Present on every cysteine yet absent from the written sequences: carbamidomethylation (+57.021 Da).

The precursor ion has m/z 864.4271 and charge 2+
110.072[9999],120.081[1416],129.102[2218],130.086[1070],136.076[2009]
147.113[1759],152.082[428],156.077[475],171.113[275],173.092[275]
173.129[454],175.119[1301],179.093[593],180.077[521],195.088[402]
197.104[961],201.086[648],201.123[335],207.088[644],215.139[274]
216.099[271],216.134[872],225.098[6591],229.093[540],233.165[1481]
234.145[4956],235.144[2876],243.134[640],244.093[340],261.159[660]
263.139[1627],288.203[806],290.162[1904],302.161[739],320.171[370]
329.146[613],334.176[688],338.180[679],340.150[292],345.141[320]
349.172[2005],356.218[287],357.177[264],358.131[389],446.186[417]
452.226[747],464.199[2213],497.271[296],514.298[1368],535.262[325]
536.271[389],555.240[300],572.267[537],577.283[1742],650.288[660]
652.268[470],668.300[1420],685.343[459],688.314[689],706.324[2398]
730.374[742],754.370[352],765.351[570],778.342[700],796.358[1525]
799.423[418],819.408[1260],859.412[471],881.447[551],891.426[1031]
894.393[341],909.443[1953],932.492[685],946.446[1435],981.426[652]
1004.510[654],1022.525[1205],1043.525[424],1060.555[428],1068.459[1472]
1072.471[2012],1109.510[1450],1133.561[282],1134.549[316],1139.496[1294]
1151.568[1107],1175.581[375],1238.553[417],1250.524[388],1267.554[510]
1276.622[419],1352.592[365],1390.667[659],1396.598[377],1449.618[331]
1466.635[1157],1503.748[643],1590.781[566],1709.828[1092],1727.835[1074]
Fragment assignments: y1 147.113, y2 234.145, y3 349.172, y4 464.199, y5 577.283, y6 706.324, y7 819.408, y8 932.492, y9 1060.555, y10 1175.581, y11 1276.622, y12 1390.667, y13 1503.748, y14 1590.781, b2 225.098, b3 338.180, b4 452.226, b6 668.300, b7 796.358, b8 909.443, b9 1022.525, b10 1151.568, y1-H2O 129.102, y1-NH3 130.086, y2-H2O 216.134, y4-H2O 446.186, y6-H2O 688.314, y9-NH3 1043.525, b2-H2O 207.088, b3-H2O 320.171, b5-H2O 535.262, b6-H2O 650.288, b7-H2O 778.342, b8-H2O 891.426, b9-H2O 1004.510, b10-H2O 1133.561, b10-NH3 1134.549, a2 197.104, a8 881.447, precursor 1727.835, int(SL-CO) 173.129, int(SL) 201.123, int(IE-CO) 215.139, int(NT) 216.099, int(IE) 243.134, int(DQ) 244.093, int(TDQ) 345.141, int(LIE) 356.218, int(DQL) 357.177, imm H 110.072
Peptide call: HSLNTDQLIEIDDSK (confidence 99%)
Mods: none; Precursor error: +1.3 ppm; Intensity explained: 60%; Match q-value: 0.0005; Precursor neutral mass: 1726.840 Da; Residues whose order the peaks leave open: none

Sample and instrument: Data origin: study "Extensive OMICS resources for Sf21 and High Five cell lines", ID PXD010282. Species listed for the study: Spodoptera frugiperda and Trichoplusia ni. Experimental condition: strain: Sf21; material: cells; extract: tryptic peptides, high pH reversed-phase prefractionated; method: MaxQuant Andromeda peak list, HCD FTMS. The digestion used trypsin. The peak lists were processed by MaxQuant, which moves fragments of known charge to their 1+ m/z.